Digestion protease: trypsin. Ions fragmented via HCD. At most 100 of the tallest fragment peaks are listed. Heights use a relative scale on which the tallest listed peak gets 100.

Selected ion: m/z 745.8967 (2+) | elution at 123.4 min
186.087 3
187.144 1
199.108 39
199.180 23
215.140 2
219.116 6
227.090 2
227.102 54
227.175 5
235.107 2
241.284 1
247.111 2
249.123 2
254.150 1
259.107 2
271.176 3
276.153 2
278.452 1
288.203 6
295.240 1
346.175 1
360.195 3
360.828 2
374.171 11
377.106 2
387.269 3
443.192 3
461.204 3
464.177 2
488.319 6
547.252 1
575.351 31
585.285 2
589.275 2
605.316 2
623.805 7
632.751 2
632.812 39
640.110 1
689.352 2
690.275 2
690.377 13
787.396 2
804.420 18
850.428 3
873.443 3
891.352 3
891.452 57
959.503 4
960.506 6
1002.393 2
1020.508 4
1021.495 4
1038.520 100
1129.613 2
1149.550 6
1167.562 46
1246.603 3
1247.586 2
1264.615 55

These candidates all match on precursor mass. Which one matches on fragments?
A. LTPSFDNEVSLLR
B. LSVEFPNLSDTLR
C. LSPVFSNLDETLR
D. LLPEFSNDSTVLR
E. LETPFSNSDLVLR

D fits best. Series b and y, matched ions: 4 for A, 3 for B, 2 for C, 13 for D and 3 for E.

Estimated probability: 99%
Peak identities: PE-CO internal at 199.108, a2 at 199.180, PE internal at 227.102, b2 at 227.175, FS internal at 235.107, y2-NH3 at 271.176, y2 at 288.203, PEF internal at 374.171, y3 at 387.269, PEFS internal at 461.204, FSND internal at 464.177, y4 at 488.319, y5 at 575.351, y11-H2O^2 at 623.805, y11^2 at 632.812, y12^2 at 689.352, PEFSND internal at 690.275, y6 at 690.377, y7-NH3 at 787.396, y7 at 804.420, y8-H2O at 873.443, y8 at 891.452, y9-H2O at 1020.508, y9-NH3 at 1021.495, y9 at 1038.520, y10-H2O at 1149.550, y10 at 1167.562, y11-H2O at 1246.603, y11-NH3 at 1247.586, y11 at 1264.615